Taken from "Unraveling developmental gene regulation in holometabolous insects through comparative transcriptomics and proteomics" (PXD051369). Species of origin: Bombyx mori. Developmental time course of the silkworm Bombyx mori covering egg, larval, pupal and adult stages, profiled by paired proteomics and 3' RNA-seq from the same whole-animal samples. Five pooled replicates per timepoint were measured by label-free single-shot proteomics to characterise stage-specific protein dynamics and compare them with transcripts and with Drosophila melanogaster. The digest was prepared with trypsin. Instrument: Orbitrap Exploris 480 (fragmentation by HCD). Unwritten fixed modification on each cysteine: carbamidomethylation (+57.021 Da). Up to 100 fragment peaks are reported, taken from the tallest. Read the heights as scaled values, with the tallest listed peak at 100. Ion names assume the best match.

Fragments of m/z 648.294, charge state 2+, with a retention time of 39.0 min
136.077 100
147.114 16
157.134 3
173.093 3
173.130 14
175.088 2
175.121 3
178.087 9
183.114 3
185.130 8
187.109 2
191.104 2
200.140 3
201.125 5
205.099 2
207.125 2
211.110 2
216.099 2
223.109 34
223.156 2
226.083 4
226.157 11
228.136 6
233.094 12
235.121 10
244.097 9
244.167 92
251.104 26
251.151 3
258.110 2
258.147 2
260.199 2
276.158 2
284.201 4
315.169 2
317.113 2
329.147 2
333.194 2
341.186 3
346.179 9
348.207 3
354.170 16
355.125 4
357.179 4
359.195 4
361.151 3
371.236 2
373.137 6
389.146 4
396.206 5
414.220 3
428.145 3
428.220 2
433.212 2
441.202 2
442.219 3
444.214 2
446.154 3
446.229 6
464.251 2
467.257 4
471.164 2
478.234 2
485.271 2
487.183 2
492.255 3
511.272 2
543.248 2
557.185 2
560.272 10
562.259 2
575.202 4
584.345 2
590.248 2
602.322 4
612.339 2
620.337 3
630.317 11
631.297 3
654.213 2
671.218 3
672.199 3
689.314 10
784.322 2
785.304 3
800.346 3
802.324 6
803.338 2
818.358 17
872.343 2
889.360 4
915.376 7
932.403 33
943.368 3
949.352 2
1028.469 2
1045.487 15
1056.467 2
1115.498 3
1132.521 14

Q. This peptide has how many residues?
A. Length: 11 residues.

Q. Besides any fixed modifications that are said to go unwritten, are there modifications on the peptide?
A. The answer is no.

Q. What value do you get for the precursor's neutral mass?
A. It is 1294.573 Da, since (m/z − 1.00728) × 2 gives that value.

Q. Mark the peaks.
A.
m/z 147.114: y1+
m/z 244.167: y2+
m/z 359.195: y3+
m/z 446.229: y4+
m/z 560.272: y5+
m/z 689.314: y6+
m/z 818.358: y7+
m/z 932.403: y8+
m/z 1045.487: y9+
m/z 1132.521: y10+
m/z 251.104: b2+
m/z 478.234: b4+
m/z 226.157: y2-H2O+
m/z 341.186: y3-H2O+
m/z 428.220: y4-H2O+
m/z 543.248: y5-NH3+
m/z 800.346: y7-H2O+
m/z 915.376: y8-NH3+
m/z 1028.469: y9-NH3+
m/z 1115.498: y10-NH3+
m/z 233.094: b2-H2O+
m/z 346.179: b3-H2O+
m/z 590.248: b5-NH3+
m/z 223.109: a2+
m/z 173.130: internal SL-CO
m/z 183.114: internal SL-H2O
m/z 200.140: internal LN-CO
m/z 201.125: internal SL
m/z 228.136: internal LN
m/z 315.169: internal SLN
m/z 317.113: internal NSD
m/z 355.125: internal NEE-H2O
m/z 357.179: internal LNE
m/z 373.137: internal NEE
m/z 444.214: internal SLNE
m/z 446.154: internal ENSD
m/z 487.183: internal NEEN
m/z 136.077: imm Y

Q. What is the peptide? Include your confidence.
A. YSLNEENSDPK [99%]

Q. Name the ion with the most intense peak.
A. The signal at m/z 136.077 corresponds to imm Y, namely the immonium ion of tyrosine.

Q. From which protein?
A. Vitellogenin (VG, Q27309), residues 1630 to 1640 (not unique: other genes encoding it, 1).

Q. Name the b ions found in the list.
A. b2 and b4.

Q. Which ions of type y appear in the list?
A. y1, y2, y3, y4, y5, y6, y7, y8, y9 and y10.